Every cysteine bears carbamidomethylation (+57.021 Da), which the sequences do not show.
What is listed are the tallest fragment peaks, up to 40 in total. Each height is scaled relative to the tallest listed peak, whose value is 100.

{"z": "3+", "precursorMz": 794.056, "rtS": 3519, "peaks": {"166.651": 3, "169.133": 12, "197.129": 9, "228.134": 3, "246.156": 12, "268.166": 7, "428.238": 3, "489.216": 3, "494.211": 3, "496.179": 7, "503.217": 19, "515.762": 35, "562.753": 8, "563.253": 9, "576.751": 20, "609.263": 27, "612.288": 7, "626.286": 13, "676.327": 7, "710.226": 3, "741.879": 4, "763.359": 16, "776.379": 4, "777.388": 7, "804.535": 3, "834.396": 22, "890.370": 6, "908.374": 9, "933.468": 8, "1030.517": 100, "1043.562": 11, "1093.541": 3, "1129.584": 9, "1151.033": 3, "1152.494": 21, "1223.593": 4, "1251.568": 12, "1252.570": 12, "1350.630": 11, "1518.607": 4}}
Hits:
1) NDEHIPDSPFVVPVASLSDDAR (prob. 99%)
Modified residues: none
Elemental formula: C103H158N28O37
Share of listed intensity explained: 83%
From protein: Filamin-C (FLNC, Q14315)
Protein positions: 2388-2409
Protein's organism: Homo sapiens
Observed mass: 2379.146 Da
Ion assignments: internal-VP-28 169.133, internal-VP 197.129, y2 246.156, internal-PVA 268.166, b9-18^2 494.211, b4 496.179, b9^2 503.217, y10^2 515.762, b10^2 576.751, b5 609.263, b11^2 626.286, y6 676.327, y7 763.359, y8 834.396, b8-18 890.370, b8 908.374, y9 933.468, y10 1030.517, y11 1129.584, b10 1152.494, b11 1251.568, b11 isotope 1252.570, b12 1350.630

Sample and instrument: The specimen is from Homo sapiens. The sample: clinical group: histologically normal; time: adult; material: esophagus; extract: basic reversed-phase peptide fractionation; method: basic reversed-phase fractionation, LTQ Orbitrap Velos; fraction: 10. Fragmentation = HCD.